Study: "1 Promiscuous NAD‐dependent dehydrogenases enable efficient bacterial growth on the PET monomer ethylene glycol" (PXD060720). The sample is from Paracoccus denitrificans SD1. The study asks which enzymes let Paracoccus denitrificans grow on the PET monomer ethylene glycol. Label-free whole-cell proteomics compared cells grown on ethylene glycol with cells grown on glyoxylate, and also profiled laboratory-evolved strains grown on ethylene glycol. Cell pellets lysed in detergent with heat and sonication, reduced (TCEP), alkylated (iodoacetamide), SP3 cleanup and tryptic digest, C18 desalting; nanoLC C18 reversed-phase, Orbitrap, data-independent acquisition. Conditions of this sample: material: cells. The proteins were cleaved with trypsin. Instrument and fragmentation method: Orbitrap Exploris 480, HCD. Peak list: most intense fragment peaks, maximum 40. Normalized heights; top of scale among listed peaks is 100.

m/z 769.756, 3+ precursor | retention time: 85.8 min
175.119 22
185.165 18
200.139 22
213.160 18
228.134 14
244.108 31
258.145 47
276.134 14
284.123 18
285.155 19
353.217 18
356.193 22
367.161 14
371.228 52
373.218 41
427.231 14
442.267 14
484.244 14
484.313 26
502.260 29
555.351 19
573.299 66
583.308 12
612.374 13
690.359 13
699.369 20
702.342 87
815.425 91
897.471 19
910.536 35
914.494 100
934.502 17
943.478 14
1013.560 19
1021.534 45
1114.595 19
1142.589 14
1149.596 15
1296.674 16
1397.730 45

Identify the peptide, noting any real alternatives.
SAVLLAGLNAPGETVVIEAEPTR (confidence 99%)

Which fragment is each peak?
175.12 y1; 185.17 internal VL-CO; 200.14 internal LN-CO; 213.16 internal VL; 228.13 internal LN; 258.15 b3; 284.12 internal PGE; 285.16 internal GLN; 353.22 b4-H2O; 356.19 y3-NH3; 371.23 b4; 373.22 y3; 484.24 internal PGETV; 484.31 b5; 502.26 y4; 555.35 b6; 573.30 y5; 583.31 internal PGETVV; 612.37 b7; 690.36 y13-H2O^2; 699.37 y13^2; 702.34 y6; 815.43 y7; 897.47 y8-NH3; 910.54 b10; 914.49 y8; 1013.56 y9; 1397.73 y13